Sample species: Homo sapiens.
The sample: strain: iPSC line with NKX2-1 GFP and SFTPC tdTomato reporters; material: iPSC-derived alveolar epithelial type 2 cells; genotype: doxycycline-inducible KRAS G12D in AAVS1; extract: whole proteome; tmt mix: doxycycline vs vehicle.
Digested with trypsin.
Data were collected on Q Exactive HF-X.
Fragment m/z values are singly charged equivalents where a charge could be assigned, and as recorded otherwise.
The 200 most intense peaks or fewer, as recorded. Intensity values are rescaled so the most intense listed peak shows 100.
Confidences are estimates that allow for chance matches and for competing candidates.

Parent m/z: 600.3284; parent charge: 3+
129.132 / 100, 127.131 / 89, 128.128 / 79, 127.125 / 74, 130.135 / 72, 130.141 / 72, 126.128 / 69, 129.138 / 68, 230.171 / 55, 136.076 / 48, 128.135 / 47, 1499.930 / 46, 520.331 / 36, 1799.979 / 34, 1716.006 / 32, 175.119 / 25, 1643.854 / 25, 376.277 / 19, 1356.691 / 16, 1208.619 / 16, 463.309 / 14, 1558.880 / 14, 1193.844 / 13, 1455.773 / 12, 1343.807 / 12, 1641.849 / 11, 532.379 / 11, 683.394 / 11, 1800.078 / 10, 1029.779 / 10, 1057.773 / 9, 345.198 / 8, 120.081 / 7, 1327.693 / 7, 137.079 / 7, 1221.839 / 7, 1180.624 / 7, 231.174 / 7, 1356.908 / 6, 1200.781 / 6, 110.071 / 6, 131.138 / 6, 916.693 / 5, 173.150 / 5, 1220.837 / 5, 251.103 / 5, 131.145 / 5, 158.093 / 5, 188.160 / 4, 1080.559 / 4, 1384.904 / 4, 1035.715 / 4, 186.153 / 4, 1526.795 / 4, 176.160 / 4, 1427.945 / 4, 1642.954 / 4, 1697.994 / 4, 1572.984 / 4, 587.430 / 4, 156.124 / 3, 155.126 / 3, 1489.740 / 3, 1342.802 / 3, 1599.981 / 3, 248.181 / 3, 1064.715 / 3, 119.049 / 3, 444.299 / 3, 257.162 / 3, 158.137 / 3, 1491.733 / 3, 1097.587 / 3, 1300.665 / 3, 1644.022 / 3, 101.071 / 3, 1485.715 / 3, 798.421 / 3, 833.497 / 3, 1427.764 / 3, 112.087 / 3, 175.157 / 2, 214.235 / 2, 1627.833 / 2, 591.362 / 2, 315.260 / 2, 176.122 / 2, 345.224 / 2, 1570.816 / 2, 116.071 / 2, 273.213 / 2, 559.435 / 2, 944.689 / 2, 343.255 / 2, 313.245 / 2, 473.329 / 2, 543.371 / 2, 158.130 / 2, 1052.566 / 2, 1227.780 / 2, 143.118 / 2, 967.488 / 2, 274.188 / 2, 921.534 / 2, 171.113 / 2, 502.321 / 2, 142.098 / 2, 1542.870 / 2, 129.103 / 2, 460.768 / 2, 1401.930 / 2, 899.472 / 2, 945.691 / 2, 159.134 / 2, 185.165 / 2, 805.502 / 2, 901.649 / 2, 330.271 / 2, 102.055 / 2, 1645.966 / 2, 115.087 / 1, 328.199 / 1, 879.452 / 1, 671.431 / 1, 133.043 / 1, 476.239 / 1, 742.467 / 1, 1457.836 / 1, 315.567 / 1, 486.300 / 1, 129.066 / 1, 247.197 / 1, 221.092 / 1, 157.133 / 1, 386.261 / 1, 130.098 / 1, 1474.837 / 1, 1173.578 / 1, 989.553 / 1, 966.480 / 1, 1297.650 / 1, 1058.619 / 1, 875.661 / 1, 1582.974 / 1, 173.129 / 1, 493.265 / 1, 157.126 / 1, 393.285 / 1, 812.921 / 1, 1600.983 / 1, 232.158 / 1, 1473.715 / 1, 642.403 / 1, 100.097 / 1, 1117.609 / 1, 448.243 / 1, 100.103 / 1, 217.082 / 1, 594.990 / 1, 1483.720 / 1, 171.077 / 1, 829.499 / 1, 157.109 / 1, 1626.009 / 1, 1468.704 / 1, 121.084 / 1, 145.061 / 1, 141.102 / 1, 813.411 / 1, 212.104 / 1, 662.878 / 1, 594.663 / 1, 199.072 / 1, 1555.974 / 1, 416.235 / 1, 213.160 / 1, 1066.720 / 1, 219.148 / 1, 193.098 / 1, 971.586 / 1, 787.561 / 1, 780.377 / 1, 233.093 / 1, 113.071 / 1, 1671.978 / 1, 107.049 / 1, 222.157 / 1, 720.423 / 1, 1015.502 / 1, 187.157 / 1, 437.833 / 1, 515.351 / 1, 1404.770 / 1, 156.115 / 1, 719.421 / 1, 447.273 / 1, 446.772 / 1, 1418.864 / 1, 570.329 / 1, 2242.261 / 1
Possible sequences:
  [TMT6plex]-DMK[TMT6plex]SC[Carbamidomethyl]QFVAVR [fairly high, 90%]
Mods: a TMT 6/10/11-plex tag on the N-terminus, a TMT 6/10/11-plex tag on K3 and carbamidomethylation on C5; Formula: C72[13C]8H133N19[15N]2O21S2; Mass error: -0.1 ppm; Share of listed intensity explained: 56%; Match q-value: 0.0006; Protein match: Bifunctional glutamate/proline--tRNA ligase (EPRS1, P07814); Order not fixed by the main ion series: none
Fragment matches: 175.119: y1, 274.188: y2, 345.224: y3, 444.299: y4, 591.362: y5, 719.421: y6, 879.452: y7, 966.480: y8, 345.198: b1, 476.239: b2, 833.497: b3, 460.768: b4++, 1080.559: b5, 1208.619: b6, 157.109: y1-H2O, 158.093: y1-NH3, 257.162: y2-NH3, 328.199: y3-NH3, 448.243: a2, 805.502: a3, 1052.566: a5, 1180.624: a6, 101.071: Imm-Q, 112.087: Imm-R-NH3, 120.081: Imm-F, 133.043: Imm-C(cam), 230.171: cleaved tag, 126.128: tag reporter, 127.125: tag reporter, 127.131: tag reporter, 128.128: tag reporter, 128.135: tag reporter, 129.132: tag reporter, 129.138: tag reporter, 130.135: tag reporter, 130.141: tag reporter, 131.138: tag reporter, 131.145: tag reporter, 121.084: Imm-F M+1, 176.122: y1 M+1, 231.174: cleaved tag M+1